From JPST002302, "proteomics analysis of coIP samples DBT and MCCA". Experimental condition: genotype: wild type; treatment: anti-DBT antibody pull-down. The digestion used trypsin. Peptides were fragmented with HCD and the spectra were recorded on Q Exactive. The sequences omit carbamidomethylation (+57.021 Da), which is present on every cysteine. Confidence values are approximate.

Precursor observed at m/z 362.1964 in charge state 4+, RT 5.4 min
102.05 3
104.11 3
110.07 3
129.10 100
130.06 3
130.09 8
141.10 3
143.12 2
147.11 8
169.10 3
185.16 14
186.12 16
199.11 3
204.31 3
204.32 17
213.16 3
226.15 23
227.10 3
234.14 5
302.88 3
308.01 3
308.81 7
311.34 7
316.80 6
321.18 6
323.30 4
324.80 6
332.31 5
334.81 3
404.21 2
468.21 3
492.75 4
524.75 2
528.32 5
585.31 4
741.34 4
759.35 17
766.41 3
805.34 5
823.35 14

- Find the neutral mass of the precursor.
  1444.756 Da; that is (m/z − 1.00728) times 4.

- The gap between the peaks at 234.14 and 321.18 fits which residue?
  The step is 87.04; serine (S) has residue mass 87.03 and matches it.

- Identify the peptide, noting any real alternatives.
  VLGKPKPEEM(+15.99)SSK, 99%

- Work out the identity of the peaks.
  y1+ 147.11
y2+ 234.14
y3+ 321.18
y4+ 468.21
y7+ 823.35
y9++ 524.75
b2+ 213.16
y1-H2O+ 129.10
y1-NH3+ 130.09
y4-CH4SO+ 404.21
y7-CH4SO+ 759.35
y7-H2O+ 805.34
y9-CH4SO++ 492.75
a2+ 185.16
Imm-E 102.05